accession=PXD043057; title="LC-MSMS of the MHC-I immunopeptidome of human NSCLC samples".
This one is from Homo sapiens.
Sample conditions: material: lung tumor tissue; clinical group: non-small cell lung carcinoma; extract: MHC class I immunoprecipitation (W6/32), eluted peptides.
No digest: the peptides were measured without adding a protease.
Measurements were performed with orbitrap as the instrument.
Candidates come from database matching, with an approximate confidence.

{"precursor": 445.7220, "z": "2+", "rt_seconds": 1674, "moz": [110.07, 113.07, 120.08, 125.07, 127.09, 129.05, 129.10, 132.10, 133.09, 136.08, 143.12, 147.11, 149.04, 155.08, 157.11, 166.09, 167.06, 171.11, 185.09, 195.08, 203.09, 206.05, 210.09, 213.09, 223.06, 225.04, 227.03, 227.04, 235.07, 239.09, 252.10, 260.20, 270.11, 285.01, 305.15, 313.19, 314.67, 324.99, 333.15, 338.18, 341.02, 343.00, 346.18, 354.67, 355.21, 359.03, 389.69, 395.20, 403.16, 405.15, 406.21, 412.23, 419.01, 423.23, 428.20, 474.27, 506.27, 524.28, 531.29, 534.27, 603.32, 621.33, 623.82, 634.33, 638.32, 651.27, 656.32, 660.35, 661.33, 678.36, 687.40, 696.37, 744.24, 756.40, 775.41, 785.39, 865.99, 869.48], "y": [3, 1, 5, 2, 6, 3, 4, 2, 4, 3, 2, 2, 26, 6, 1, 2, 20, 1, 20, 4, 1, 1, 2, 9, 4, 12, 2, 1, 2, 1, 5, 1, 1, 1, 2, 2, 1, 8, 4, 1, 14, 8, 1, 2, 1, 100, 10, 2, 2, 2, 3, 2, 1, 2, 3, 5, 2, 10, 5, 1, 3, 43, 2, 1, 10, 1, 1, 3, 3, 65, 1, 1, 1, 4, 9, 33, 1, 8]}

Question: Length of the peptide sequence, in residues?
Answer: Its length is 8 residues.

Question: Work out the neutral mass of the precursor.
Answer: Subtract 1.00728 from the m/z and multiply the result by 2: 889.429 Da.

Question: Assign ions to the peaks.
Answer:
mz,ion
678.36,y6
621.33,y5
185.09,a2
524.28,y4
775.41,y7
213.09,b2
120.08,imm(F)
252.10,b3-H2O
195.08,b2-H2O
603.32,y5-H2O
660.35,y6-H2O
661.33,y6-NH3
406.21,y3-NH3
412.23,internal GPTR
166.09,y1
354.67,b7-NH3 2+
423.23,y3
506.27,y4-H2O
270.11,b3
355.21,internal PTR

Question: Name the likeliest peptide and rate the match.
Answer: DPGPTRTF
ID confidence: 99%

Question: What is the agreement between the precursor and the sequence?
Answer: Error in ppm: +0.1 (calculated m/z 445.7220).